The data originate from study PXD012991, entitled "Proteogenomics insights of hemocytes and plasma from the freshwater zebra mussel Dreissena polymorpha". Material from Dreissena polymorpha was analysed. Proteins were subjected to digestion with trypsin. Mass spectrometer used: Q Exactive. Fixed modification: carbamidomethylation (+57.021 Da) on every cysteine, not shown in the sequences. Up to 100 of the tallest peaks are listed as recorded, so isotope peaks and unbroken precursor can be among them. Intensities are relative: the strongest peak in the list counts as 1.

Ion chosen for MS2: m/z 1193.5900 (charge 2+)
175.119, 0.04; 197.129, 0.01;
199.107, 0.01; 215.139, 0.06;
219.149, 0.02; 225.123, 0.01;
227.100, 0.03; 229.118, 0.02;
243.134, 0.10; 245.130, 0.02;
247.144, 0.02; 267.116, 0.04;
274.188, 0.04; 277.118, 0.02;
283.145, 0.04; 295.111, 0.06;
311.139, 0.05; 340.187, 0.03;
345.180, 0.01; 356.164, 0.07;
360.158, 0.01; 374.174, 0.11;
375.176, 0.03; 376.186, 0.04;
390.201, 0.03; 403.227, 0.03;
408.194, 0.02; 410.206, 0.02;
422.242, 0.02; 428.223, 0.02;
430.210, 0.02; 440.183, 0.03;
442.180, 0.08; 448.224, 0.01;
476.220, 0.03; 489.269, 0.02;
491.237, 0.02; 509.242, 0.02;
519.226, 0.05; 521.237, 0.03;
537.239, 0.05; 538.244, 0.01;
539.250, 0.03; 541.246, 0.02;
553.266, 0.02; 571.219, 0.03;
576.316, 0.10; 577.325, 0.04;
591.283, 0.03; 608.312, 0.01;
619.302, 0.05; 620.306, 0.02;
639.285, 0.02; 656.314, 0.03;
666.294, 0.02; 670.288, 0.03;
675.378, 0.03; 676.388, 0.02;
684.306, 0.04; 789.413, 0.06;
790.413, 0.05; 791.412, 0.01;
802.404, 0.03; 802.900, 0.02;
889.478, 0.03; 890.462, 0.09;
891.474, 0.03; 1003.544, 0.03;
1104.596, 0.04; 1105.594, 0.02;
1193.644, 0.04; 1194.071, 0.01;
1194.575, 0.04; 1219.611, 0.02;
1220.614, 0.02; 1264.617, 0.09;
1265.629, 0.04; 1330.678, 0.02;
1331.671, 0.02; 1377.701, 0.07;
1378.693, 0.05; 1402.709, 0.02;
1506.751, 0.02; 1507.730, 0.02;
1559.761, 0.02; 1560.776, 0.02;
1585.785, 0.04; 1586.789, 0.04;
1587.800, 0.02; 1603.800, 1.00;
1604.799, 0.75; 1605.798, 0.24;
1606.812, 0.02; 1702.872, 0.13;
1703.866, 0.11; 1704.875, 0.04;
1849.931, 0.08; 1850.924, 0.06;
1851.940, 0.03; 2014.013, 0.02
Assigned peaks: 175.119 (y1), 197.129 (int VP), 215.139 (a2), 219.149 (int FV-CO), 225.123 (b2-H2O), 229.118 (int EV), 243.134 (b2), 245.130 (int IM), 247.144 (int FV), 267.116 (int MY-CO), 274.188 (y2), 283.145 (int YF-CO), 295.111 (int MY), 311.139 (int YF), 340.187 (int PEL), 356.164 (b3-H2O), 374.174 (b3), 375.176 (b3 isotope), 403.227 (y3), 408.194 (int IMY), 410.206 (int YFV), 442.180 (int MYF), 476.220 (int CTLT), 509.242 (a4), 519.226 (b4-H2O), 537.239 (b4), 538.244 (b4 isotope), 541.246 (int MYFV), 619.302 (y5), 620.306 (y5 isotope), 656.314 (a5), 666.294 (b5-H2O), 684.306 (b5), 789.413 (y7), 790.413 (y7 isotope), 791.412 (y7 2nd isotope), 802.404 (y14²⁺), 802.900 (y14²⁺ isotope), 890.462 (y8), 1003.544 (y9), 1104.596 (y10), 1105.594 (y10 isotope), 1264.617 (y11), 1265.629 (y11 isotope), 1377.701 (y12), 1378.693 (y12 isotope), 1506.751 (y13), 1585.785 (y14-H2O), 1586.789 (y14-H2O isotope), 1587.800 (y14-H2O 2nd isotope), 1603.800 (y14), 1604.799 (y14 isotope), 1605.798 (y14 2nd isotope), 1606.812 (y14 3rd isotope), 1702.872 (y15), 1703.866 (y15 isotope), 1704.875 (y15 2nd isotope), 1849.931 (y16), 1850.924 (y16 isotope), 1851.940 (y16 2nd isotope)
Proposed peptide: EIMYFVPELCTLTGLSEEVR
Assignment confidence: 99%
Modified residues: only the fixed ones
Chemical formula: C106H168N24O34S2
Monoisotopic mass: 2385.1596 Da
Mass error: +2.4 ppm
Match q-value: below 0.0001
Source protein: Piwi (DPMN_150059, A0A9D4J1P3)
Residues: 444-463
Order not fixed by the main ion series: E1-I2, G14-L15, S16-E17